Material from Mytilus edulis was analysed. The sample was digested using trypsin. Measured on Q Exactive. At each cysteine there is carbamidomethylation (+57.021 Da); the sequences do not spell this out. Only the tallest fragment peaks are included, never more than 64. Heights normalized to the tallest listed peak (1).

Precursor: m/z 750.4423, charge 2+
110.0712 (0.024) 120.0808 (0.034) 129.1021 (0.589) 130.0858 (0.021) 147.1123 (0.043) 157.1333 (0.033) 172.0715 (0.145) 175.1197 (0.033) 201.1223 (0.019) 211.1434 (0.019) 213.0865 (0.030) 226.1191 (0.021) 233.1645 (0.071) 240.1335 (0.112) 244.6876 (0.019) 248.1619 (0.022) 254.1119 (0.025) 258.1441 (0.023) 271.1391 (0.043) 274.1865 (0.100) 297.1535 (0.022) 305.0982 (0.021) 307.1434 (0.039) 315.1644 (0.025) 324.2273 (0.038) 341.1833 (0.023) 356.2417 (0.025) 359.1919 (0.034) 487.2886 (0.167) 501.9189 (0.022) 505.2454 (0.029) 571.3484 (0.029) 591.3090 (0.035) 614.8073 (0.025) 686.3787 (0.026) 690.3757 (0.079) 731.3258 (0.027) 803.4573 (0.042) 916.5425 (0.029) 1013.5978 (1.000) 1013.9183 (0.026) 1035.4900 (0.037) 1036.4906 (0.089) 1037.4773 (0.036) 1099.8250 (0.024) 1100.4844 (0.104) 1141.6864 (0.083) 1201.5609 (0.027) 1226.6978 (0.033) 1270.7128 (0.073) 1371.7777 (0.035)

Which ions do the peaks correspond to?
- 175.1197: y1+
- 274.1865: y2+
- 591.3090: y5+
- 690.3757: y6+
- 803.4573: y7+
- 916.5425: y8+
- 1013.5978: y9+
- 1141.6864: y10+
- 571.3484: y10++
- 1371.7777: y12+
- 359.1919: b3+
- 487.2886: b4+
- 1226.6978: b11+
- 341.1833: b3-H2O+
- 201.1223: VT internal
- 211.1434: PL internal
- 240.1335: EK-H2O internal
- 258.1441: EK internal
- 324.2273: PLL internal

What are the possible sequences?
KTEKPLLVTSEVR (99%)